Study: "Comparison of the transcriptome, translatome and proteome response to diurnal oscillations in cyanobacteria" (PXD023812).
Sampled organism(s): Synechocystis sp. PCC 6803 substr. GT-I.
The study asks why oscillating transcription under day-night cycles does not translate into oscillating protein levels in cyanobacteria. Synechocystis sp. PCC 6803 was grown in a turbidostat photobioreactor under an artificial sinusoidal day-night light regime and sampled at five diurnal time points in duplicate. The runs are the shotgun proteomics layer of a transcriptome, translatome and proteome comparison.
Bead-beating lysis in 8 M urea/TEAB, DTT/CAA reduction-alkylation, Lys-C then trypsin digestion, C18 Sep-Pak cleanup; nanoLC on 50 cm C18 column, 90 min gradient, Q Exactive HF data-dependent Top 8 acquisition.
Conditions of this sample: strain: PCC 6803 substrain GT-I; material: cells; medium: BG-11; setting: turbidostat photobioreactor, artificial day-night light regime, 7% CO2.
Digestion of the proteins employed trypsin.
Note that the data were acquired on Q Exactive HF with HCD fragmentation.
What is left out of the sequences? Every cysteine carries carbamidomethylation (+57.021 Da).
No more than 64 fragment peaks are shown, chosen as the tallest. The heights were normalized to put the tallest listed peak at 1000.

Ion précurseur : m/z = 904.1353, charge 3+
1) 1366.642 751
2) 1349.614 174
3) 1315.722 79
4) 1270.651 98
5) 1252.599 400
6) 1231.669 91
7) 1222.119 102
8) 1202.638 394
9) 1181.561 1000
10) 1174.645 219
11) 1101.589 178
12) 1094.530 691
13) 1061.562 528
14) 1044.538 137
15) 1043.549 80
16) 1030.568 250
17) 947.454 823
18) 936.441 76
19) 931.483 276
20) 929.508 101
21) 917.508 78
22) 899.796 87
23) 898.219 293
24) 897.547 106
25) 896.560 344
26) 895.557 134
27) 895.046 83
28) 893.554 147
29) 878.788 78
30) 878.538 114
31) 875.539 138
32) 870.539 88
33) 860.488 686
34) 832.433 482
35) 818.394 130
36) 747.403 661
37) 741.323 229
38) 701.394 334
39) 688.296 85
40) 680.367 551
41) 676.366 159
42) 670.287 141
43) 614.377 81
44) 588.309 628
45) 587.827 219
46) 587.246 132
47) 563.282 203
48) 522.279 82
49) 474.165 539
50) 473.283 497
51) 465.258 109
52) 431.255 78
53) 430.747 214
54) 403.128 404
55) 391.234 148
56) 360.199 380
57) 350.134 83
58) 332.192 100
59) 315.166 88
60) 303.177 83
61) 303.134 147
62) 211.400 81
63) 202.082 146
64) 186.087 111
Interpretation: AVPPPVGDLAISNINASFDMIDLGQR
Assignment confidence: firm
PTMs: none
Elemental formula: C119H192N32O38S
Calculated monoisotopic mass: 2709.3796 Da
Mass error: +1.6 ppm
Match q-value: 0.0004
Taxon: Synechocystis sp.
Peaks accounted for: {"y2": 303.18, "y3": 360.20, "y4": 473.28, "y5": 588.31, "y6": 701.39, "y7": 832.43, "y8": 947.45, "y9": 1094.53, "y10": 1181.56, "y11": 1252.60, "y12": 1366.64, "y23 2+": 1222.12, "y24 2+": 1270.65, "b10": 917.51, "b13": 1231.67, "y12-NH3": 1349.61, "int NA": 186.09, "int SN": 202.08, "int ISN": 315.17, "int SFD": 350.13, "int VPPP": 391.23, "int PPPVGD": 563.28}